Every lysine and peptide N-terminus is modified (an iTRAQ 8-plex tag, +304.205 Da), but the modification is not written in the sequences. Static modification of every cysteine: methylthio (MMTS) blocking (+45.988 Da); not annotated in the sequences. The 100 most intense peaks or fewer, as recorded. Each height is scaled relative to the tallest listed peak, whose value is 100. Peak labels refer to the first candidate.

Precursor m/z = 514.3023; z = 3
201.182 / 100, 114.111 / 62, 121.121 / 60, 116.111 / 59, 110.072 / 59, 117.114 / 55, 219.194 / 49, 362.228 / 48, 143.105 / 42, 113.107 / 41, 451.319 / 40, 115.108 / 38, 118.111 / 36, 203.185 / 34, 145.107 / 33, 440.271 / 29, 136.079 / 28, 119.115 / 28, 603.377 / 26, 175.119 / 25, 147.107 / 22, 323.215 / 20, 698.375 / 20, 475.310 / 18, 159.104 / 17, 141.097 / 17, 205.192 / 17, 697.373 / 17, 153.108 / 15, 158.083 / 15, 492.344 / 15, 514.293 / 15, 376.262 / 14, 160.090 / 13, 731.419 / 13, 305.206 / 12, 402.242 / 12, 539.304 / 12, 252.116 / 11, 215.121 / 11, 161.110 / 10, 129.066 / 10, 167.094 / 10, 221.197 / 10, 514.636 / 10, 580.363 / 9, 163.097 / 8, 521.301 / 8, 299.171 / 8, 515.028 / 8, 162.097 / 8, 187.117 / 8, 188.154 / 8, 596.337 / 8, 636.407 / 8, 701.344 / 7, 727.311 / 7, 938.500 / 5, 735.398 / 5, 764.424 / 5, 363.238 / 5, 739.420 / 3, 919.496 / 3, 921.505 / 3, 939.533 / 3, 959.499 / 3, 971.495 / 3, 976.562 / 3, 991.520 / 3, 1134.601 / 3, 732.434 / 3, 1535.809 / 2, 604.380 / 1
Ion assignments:
175.12: y1
402.24: y4
539.30: y5
596.34: y6
697.37: y7
938.50: y9
362.23: b1
475.31: b2
603.38: b3
921.51: y9-17
110.07: H immonium
113.11: tag reporter
114.11: tag reporter
115.11: tag reporter
116.11: tag reporter
117.11: tag reporter
118.11: tag reporter
119.12: tag reporter
121.12: tag reporter
604.38: b3 M+1
Sequences that fit: {"GLQQITGHGGLR": 0.99}
PTMs: only the fixed ones
Chemical formula: C59[13C]7H113N22[15N]O19
Intensity explained: 44%
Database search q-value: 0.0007
Taxon: Homo sapiens
Residues whose order the peaks leave open: Q4-I5, G9-L11

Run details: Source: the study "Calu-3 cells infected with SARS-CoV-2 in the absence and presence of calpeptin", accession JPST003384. The sample was sourced from Homo sapiens. Enzyme: trypsin. The measurements were made on TripleTOF 5600.